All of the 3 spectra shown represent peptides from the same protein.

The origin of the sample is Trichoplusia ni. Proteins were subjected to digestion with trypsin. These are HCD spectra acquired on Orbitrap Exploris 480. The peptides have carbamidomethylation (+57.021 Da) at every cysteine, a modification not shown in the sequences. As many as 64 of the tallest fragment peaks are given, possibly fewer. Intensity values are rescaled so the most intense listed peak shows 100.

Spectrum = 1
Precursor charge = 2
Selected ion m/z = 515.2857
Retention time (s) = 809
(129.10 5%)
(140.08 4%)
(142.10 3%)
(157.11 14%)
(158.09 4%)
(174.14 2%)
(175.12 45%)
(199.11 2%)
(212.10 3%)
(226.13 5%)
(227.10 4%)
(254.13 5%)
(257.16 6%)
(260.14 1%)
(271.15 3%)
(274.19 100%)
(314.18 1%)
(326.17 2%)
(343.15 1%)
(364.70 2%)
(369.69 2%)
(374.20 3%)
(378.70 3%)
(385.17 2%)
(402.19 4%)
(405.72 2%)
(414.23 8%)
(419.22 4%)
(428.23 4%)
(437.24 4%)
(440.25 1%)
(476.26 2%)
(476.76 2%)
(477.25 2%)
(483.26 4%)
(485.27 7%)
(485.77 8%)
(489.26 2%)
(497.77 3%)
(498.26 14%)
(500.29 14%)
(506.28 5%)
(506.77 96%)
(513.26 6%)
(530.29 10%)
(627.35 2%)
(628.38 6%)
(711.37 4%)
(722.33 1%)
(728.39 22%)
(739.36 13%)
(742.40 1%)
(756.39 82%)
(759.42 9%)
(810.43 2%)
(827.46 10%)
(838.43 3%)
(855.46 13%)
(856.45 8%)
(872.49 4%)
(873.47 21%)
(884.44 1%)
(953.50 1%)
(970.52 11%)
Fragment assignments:
m/z 175.12: y1
m/z 274.19: y2
m/z 500.29: y4
m/z 628.38: y5
m/z 759.42: y6
m/z 873.47: y7
m/z 437.24: y7^2
m/z 271.15: b2
m/z 402.19: b3
m/z 530.29: b4
m/z 627.35: b5
m/z 314.18: b5^2
m/z 756.39: b6
m/z 378.70: b6^2
m/z 855.46: b7
m/z 428.23: b7^2
m/z 157.11: y1-H2O
m/z 158.09: y1-NH3
m/z 257.16: y2-NH3
m/z 483.26: y4-NH3
m/z 742.40: y6-NH3
m/z 856.45: y7-NH3
m/z 254.13: b2-NH3
m/z 385.17: b3-NH3
m/z 513.26: b4-NH3
m/z 739.36: b6-NH3
m/z 369.69: b6-H2O^2
m/z 838.43: b7-NH3
m/z 419.22: b7-H2O^2
m/z 374.20: a3
m/z 728.39: a6
m/z 827.46: a7
m/z 506.28: parent-H2O^2
m/z 506.77: parent-NH3^2
m/z 199.11: internal PE-CO
m/z 227.10: internal PE
m/z 260.14: internal MK
m/z 326.17: internal PEV
Candidates:
1) RNMKPEVR [0.99]

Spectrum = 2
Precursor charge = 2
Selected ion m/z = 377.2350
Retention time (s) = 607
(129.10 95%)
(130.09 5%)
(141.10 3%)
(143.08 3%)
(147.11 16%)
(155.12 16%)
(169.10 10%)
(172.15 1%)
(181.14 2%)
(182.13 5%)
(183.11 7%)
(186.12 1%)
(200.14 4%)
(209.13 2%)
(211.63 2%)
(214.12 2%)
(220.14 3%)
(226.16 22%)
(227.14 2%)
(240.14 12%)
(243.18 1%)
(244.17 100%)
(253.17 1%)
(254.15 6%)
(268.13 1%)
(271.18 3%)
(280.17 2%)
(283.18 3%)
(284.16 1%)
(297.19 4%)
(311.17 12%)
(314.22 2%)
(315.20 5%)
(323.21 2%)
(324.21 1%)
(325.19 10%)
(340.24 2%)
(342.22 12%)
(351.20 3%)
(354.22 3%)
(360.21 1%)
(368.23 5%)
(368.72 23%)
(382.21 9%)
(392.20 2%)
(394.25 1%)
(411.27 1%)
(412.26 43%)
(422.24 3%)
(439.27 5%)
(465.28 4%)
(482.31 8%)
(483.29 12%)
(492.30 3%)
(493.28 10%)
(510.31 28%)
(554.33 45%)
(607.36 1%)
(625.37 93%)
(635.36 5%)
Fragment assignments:
m/z 147.11: y1
m/z 244.17: y2
m/z 315.20: y3
m/z 412.26: y4
m/z 483.29: y5
m/z 554.33: y6
m/z 625.37: y7
m/z 200.14: b2
m/z 271.18: b3
m/z 342.22: b4
m/z 439.27: b5
m/z 220.14: b5^2
m/z 510.31: b6
m/z 607.36: b7
m/z 129.10: y1-H2O
m/z 130.09: y1-NH3
m/z 226.16: y2-H2O
m/z 227.14: y2-NH3
m/z 297.19: y3-H2O
m/z 394.25: y4-H2O
m/z 182.13: b2-H2O
m/z 183.11: b2-NH3
m/z 253.17: b3-H2O
m/z 254.15: b3-NH3
m/z 324.21: b4-H2O
m/z 325.19: b4-NH3
m/z 422.24: b5-NH3
m/z 211.63: b5-NH3^2
m/z 492.30: b6-H2O
m/z 493.28: b6-NH3
m/z 172.15: a2
m/z 243.18: a3
m/z 314.22: a4
m/z 411.27: a5
m/z 482.31: a6
m/z 368.23: parent-H2O^2
m/z 368.72: parent-NH3^2
m/z 141.10: internal AP-CO
m/z 143.08: internal AA
m/z 169.10: internal AP
m/z 214.12: internal AAA
m/z 240.14: internal AAP
m/z 311.17: internal AAAP
Candidates:
1) KAAAPAPK [0.99]

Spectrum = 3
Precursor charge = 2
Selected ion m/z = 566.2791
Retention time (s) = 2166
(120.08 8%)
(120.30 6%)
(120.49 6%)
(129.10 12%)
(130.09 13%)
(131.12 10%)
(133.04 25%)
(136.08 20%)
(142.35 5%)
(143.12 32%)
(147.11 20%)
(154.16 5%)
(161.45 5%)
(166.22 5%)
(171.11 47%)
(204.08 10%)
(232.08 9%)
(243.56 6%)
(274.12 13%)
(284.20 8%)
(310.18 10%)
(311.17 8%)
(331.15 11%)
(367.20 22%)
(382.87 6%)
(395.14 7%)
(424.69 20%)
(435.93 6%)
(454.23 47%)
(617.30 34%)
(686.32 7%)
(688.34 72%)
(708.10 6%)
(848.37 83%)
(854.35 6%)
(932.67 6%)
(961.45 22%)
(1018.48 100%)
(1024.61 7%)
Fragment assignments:
m/z 147.11: y1
m/z 310.18: y2
m/z 367.20: y3
m/z 454.23: y4
m/z 617.30: y5
m/z 688.34: y6
m/z 848.37: y7
m/z 424.69: y7^2
m/z 961.45: y8
m/z 1018.48: y9
m/z 171.11: b2
m/z 284.20: b3
m/z 129.10: y1-H2O
m/z 130.09: y1-NH3
m/z 143.12: a2
m/z 204.08: internal CA-CO
m/z 232.08: internal CA
m/z 274.12: internal LC
m/z 331.15: internal GLC
m/z 395.14: internal CAY
m/z 133.04: imm(C(cam))
m/z 136.08: imm(Y)
Candidates:
1) IGLCAYSGYK [0.99]

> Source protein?
Large ribosomal subunit protein eL24 (LOC113500785, A0A7E5WBC6).

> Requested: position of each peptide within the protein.
IGLCAYSGYK (3-12), RNMKPEVR (94-101), KAAAPAPK (124-131).

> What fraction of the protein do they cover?
They account for 26 of the protein's 155 residues (17%).